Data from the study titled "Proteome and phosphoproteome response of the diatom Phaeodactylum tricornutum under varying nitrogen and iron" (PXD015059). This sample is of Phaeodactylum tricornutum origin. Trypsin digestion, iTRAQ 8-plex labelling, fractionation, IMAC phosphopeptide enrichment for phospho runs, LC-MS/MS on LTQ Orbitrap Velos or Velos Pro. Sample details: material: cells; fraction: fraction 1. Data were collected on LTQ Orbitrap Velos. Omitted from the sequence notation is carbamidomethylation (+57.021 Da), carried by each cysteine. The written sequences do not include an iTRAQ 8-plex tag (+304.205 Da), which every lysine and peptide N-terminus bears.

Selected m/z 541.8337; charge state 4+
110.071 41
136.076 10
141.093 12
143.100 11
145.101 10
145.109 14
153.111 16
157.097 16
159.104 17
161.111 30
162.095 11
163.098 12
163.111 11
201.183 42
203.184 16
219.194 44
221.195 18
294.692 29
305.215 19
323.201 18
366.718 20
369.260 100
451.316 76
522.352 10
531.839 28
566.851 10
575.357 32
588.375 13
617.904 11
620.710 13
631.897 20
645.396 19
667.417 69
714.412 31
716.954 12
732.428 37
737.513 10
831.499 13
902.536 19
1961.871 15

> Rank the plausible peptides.
  KPIDSIAVSGHK (prob. 0.99)

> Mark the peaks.
110.071 [immonium H]; 294.692 [y2^2+]; 305.215 [cleaved tag]; 323.201 [y3^2+]; 366.718 [y4^2+]; 369.260 [b1^2+]; 451.316 [y1]; 531.839 [b4^2+]; 575.357 [b5^2+]; 588.375 [y2]; 631.897 [b6^2+]; 645.396 [y3]; 667.417 [b7^2+]; 714.412 [y11^2+]; 716.954 [b8^2+]; 732.428 [y4]; 737.513 [b1]; 831.499 [y5]; 902.536 [y6]

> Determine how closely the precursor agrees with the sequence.
The calculated m/z equals 541.8359; accordingly, the error equals -4.0 ppm.

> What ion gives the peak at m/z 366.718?
m/z: 366.718 | Ion: y4^2+ | Description: the last 4 residues (SGHK), charge 2+

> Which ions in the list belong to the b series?
b1, b4, b5, b6, b7 and b8.